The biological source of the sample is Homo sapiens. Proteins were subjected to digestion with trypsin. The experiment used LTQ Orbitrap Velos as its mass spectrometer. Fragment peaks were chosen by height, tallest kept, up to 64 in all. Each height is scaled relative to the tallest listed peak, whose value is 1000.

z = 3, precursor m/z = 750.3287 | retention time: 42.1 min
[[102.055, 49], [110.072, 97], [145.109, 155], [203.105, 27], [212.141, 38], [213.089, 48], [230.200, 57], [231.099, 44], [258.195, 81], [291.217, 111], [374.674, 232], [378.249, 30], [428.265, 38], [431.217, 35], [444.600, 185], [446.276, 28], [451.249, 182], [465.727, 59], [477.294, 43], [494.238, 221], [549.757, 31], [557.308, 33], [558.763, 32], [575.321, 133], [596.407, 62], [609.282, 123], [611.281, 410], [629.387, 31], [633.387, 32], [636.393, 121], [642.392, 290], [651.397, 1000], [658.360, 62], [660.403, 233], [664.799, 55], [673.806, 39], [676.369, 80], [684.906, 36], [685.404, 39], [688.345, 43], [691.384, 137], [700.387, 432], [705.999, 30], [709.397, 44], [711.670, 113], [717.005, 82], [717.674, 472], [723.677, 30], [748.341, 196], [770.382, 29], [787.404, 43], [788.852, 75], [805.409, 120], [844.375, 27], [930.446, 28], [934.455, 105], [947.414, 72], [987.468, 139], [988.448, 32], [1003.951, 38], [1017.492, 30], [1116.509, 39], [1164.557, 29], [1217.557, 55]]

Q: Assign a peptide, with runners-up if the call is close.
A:
* [+144.1021]-ISTETEETEGS[+79.9663]LHC[+57.0215]C[+57.0215]K[+144.1021], 99%

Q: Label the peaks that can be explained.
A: 717.674 (p-H3PO4+++), 611.281 (y3+), 374.674 (y4++), 494.238 (y7-H3PO4++), 748.341 (y4+), 451.249 (y2+), 145.109 (tag ion), 987.468 (y7-H3PO4+), 575.321 (b4+), 609.282 (y9-H3PO4++), 805.409 (b6+), 291.217 (y1+), 934.455 (b7+), 110.072 (imm H), 258.195 (b1+), 676.369 (b5+), 788.852 (y12-H3PO4++), 947.414 (y15-H3PO4++), 658.360 (b5-H2O+), 465.727 (y6-H3PO4++), 230.200 (a1+), 1217.557 (y9-H3PO4+), 102.055 (imm E), 213.089 (internal-TE-H2O), 231.099 (internal-TE), 787.404 (b6-H2O+), 673.806 (y10-H3PO4++), 1116.509 (y8-H3PO4+), 428.265 (b3-H2O+), 431.217 (y5++), 557.308 (b4-H2O+), 558.763 (y8-H3PO4++), 1017.492 (b8-H2O+), 1164.557 (b9+), 446.276 (b3+), 930.446 (y6-H3PO4+), 203.105 (internal-TE-CO)

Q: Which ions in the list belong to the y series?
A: y1, y2, y3, y4 and y5.

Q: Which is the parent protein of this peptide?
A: Ubiquitin carboxyl-terminal hydrolase 15 (USP15, Q9Y4E8), residues 620 to 635.

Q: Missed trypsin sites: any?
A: No missed cleavages.